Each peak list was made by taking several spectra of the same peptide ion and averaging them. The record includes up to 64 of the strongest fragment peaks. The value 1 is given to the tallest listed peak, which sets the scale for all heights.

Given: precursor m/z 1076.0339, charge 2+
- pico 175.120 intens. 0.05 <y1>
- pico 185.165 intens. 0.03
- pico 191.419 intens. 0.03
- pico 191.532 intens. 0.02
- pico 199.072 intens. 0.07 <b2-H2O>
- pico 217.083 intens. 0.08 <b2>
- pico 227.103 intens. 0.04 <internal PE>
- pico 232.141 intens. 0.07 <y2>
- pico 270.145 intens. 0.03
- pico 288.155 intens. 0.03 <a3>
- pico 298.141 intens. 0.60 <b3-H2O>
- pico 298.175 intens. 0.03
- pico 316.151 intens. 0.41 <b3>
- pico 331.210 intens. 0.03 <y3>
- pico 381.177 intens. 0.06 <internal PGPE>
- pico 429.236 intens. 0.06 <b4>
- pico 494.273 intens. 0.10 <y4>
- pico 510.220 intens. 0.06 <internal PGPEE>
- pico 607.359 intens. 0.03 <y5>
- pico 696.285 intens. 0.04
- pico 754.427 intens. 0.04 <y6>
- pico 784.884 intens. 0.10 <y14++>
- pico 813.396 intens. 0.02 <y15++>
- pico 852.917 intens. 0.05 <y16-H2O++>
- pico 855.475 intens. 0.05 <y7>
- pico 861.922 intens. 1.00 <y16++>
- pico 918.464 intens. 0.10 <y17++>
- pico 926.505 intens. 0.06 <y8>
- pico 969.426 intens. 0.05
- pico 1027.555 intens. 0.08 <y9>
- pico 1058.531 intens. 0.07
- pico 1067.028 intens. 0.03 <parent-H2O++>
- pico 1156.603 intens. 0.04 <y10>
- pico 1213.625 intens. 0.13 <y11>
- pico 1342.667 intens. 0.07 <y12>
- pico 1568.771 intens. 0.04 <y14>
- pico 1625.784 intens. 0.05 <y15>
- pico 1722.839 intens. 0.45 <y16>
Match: DTVIPGPEEGETATFIYVGR
Certainty: secure, 99%
Share of listed intensity explained: 93%

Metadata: Sample organism: Escherichia coli. Ions fragmented via HCD.